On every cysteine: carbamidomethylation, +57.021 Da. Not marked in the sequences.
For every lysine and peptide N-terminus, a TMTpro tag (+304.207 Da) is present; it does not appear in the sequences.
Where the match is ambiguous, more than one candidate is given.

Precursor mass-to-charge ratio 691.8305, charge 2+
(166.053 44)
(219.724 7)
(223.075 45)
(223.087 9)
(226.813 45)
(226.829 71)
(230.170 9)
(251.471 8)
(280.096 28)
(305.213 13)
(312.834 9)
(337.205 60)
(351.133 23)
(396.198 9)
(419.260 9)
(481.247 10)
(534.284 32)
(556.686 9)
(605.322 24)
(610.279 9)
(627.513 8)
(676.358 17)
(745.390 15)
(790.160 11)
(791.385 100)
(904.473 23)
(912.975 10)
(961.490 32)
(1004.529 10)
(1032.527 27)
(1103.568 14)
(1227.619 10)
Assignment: NDAADLGAAGGM(ox) - 0.99
Calculated monoisotopic mass: 1381.6468 Da
Error: -0.3 ppm
Share of listed intensity explained: 59%
Backbone bonds with an ion: 11 of 11
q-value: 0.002
Cleavage: one end was not made by the enzyme
Order not fixed by the main ion series: none
Fragment assignments: 166.053 is y_1 | 223.075 is y_2 | 280.096 is y_3 | 351.133 is y_4 | 419.260 is b_1 | 534.284 is b_2 | 605.322 is b_3 | 676.358 is b_4 | 791.385 is b_5 | 904.473 is b_6 | 961.490 is b_7 | 1032.527 is b_8 | 1103.568 is b_9 | 1004.529 is a_8 | 305.213 is cleaved tag

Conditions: Proteolytic enzyme: trypsin. Data acquired on Orbitrap Fusion Lumos.